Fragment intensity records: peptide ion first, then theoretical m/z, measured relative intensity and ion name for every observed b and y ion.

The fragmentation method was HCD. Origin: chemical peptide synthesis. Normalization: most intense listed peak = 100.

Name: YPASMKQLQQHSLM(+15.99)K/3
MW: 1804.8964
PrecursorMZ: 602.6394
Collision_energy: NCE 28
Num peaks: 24
147.113 6 y1
261.123 25 b2
294.148 4 y2
316.165 4 y5++
332.160 8 b3
419.193 2 b4
494.264 8 y4
500.766 2 y8++
524.268 2 b9++
564.795 2 y9++
588.298 4 b10++
628.843 10 y10++
631.323 8 y5
656.827 4 b11++
678.328 2 b6
694.363 10 y11++
700.343 4 b12++
737.879 33 y12++
756.885 4 b13++
759.382 8 y6
773.397 100 y13++
821.924 54 y14++
830.403 10 b14++
887.440 4 y7

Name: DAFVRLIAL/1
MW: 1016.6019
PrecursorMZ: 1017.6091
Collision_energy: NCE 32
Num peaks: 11
187.071 2 b2
334.140 31 b3
433.208 13 b4
585.408 6 y5
589.309 25 b5
684.477 3 y6
702.393 7 b6
815.477 9 b7
831.545 3 y7
886.515 12 b8
902.582 100 y8

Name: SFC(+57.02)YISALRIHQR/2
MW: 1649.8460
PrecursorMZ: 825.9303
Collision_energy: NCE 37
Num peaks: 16
175.119 100 y1
235.108 42 b2
303.178 14 y2
395.138 91 b3
440.236 25 y3
447.275 7 y7++
547.333 8 y9++
553.320 23 y4
558.202 9 b4
628.865 11 y10++
708.880 9 y11++
782.414 8 y12++
980.575 12 y8
1098.540 16 b9
1348.683 8 b11
1476.742 12 b12